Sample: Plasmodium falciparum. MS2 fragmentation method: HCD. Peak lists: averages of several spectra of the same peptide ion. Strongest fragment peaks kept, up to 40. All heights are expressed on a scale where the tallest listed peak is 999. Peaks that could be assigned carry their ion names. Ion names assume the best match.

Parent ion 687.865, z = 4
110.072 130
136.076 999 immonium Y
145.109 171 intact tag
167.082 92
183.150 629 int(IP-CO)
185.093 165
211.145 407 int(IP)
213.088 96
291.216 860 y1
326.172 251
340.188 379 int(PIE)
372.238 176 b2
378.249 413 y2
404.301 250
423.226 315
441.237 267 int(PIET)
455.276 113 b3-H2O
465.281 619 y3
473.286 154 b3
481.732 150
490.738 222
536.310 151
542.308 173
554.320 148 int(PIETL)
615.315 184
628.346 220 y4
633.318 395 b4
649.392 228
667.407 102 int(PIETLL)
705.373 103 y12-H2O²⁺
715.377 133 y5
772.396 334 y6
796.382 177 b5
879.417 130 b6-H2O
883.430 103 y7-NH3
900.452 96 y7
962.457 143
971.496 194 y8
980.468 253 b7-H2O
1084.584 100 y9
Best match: [+144.1021]-VQTC[+57.0215]YTTIPIETLLAQGSYSSK[+144.1021]
Match confidence: 0.99
Matched intensity: 75%
Backbone bonds with an ion: 13 of 21
Order not fixed by the main ion series: V1-Q2, T6-L13